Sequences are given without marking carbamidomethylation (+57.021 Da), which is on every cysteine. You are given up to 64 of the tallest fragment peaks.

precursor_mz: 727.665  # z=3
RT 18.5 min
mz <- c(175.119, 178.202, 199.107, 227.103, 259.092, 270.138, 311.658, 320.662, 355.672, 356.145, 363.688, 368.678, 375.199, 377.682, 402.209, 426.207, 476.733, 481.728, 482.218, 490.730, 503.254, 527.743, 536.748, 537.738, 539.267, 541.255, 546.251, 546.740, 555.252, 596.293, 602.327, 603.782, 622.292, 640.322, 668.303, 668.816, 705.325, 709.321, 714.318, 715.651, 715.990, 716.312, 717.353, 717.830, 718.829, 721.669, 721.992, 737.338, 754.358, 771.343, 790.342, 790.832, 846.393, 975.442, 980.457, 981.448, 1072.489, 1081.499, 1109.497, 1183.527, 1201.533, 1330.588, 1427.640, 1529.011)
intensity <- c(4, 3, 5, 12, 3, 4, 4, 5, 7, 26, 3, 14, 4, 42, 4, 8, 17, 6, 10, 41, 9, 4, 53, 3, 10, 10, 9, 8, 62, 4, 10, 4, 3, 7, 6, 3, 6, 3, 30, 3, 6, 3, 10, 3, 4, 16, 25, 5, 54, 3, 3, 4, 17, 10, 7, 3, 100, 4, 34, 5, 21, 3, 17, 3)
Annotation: y1 175.12, y3 375.20, y4 503.25, y5 602.33, y6 717.35, y7 846.39, y8 975.44, y9 1072.49, y9++ 536.75, y10 1201.53, y11 1330.59, y12 1427.64, y12++ 714.32, y13++ 771.34, b4 402.21, b5 539.27, b5++ 270.14, b6 640.32, b6++ 320.66, b7 754.36, b7++ 377.68, b8++ 426.21, b9 980.46, b9++ 490.73, b10 1109.50, b10++ 555.25, b11++ 603.78, b12++ 668.30, b14++ 790.34, y9-H2O++ 527.74, y10-H2O 1183.53, b6-H2O++ 311.66, b7-NH3 737.34, b7-H2O++ 368.68, b9-H2O++ 481.73, b9-NH3++ 482.22, b10-H2O++ 546.25, b10-NH3++ 546.74, a10 1081.50, parent-H2O+++ 721.67, parent-NH3+++ 721.99, int(PE-CO) 199.11, int(PE) 227.10, int(EE) 259.09, int(PEE) 356.15
Assignment: SRGTHTNPEEPEEDVQAER - 0.99
Modifications: none | Calculated mass: 2179.9730 Da | Matched intensity: 89% | Measured neutral mass: 2179.973 Da

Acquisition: Experimental condition: run type: standard. The experiment used HCD for fragmentation. No biological sample was used; the peptides were synthesised.